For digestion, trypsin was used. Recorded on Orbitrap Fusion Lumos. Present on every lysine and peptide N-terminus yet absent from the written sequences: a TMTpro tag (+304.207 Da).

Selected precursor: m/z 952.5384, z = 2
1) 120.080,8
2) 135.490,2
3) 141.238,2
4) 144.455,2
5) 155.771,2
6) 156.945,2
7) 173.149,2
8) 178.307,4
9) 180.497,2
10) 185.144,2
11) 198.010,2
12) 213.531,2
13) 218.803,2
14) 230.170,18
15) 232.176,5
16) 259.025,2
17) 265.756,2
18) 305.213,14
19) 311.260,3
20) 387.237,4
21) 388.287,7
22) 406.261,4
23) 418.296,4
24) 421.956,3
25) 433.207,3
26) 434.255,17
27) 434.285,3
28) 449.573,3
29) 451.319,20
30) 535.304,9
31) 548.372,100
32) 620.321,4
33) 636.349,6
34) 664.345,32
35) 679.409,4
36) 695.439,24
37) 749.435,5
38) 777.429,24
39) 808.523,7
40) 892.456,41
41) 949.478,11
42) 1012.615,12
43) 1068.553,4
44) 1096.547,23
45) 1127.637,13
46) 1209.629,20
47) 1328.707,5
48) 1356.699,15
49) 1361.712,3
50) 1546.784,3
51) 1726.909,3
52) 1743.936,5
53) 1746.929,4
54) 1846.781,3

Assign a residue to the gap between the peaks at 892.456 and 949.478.
Here the gap is 57.022, a match for glycine (G) with its residue mass of 57.021.

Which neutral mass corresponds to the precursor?
Using (m/z − 1.00728) × 2, the mass is 1903.062 Da.

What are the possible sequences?
ETEIN(+0.98)GFLFPK
Confidence: 99%

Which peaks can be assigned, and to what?
y2+	548.372
b5+	892.456
b3+	664.345
y3+	695.439
b4+	777.429
b7+	1096.547
y1+	451.319
b8+	1209.629
b1+	434.255
b9+	1356.699
tag ion	305.213
y7+	1127.637
y6+	1012.615
b6+	949.478
b2+	535.304
immonium F	120.080
y4+	808.523
a3+	636.349
a9+	1328.707
a4+	749.435
a7+	1068.553
a1+	406.261
internal IN(+0.98)GF	433.207

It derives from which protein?
Sterol 26-hydroxylase, mitochondrial (Cyp27a1, Q9DBG1), residues 413 to 423.

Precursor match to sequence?
The calculated m/z comes out at 952.5367, for an error of +1.8 ppm.

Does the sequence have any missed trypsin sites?
No.

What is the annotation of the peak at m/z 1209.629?
The peak at m/z 1209.629 is b8+: the first 8 residues (ETEINGFL), charge 1+.